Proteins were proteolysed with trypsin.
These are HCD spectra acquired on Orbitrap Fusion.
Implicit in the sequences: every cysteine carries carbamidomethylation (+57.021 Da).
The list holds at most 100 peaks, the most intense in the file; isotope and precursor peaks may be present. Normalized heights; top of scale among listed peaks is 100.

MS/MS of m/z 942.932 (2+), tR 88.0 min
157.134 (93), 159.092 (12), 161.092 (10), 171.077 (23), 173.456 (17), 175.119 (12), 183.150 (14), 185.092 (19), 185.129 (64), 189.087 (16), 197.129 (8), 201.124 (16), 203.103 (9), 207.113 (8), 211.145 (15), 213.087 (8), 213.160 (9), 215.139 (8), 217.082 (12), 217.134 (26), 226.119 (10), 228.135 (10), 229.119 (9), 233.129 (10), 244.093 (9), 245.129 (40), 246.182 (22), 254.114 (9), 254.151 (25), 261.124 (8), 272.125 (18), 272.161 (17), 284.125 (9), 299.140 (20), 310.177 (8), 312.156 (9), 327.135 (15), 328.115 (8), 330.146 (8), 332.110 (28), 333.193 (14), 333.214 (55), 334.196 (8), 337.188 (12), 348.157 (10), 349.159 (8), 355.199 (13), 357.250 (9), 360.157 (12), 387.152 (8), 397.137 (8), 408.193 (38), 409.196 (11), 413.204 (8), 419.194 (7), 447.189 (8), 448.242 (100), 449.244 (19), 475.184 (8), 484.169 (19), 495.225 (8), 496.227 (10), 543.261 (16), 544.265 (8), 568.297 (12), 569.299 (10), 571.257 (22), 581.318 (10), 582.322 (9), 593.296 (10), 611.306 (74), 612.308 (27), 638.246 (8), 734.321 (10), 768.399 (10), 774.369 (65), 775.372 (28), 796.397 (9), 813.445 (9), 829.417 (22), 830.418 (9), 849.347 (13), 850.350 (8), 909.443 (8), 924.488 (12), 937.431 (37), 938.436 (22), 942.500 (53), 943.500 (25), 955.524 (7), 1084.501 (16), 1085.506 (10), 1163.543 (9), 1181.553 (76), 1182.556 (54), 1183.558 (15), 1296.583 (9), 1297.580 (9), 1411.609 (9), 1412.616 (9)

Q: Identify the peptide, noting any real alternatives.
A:
* ALSTTDDPFYYYN[Deamidated]SVK (prob. 99%)

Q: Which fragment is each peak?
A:
a2	157.134
internal ST-CO	161.092
internal ST-H2O	171.077
internal DP-CO	185.092
b2	185.129
internal ST	189.087
internal LS	201.124
internal TT	203.103
internal DP	213.087
internal TD	217.082
internal PF-CO	217.134
internal PF	245.129
y2	246.182
b3-H2O	254.151
b3	272.161
internal YY-CO	299.140
internal YY	327.135
internal DDP	328.115
internal TDD	332.110
y3	333.214
b4-H2O	355.199
internal DPF	360.157
internal PFY	408.193
internal PFY 13C	409.196
y4	448.242
y4 13C	449.244
internal DDPF	475.184
internal PFYY	571.257
y5-H2O	593.296
y5	611.306
y5 13C	612.308
internal PFYYY	734.321
y6	774.369
y6 13C	775.372
internal PFYYYN[Deamidated]	849.347
internal PFYYYN[Deamidated] 13C	850.350
y7	937.431
y7 13C	938.436
y8	1084.501
y8 13C	1085.506
y9-H2O	1163.543
y9	1181.553
y9 13C	1182.556
y9 13C2	1183.558
y10	1296.583
y10 13C	1297.580
y11	1411.609
y11 13C	1412.616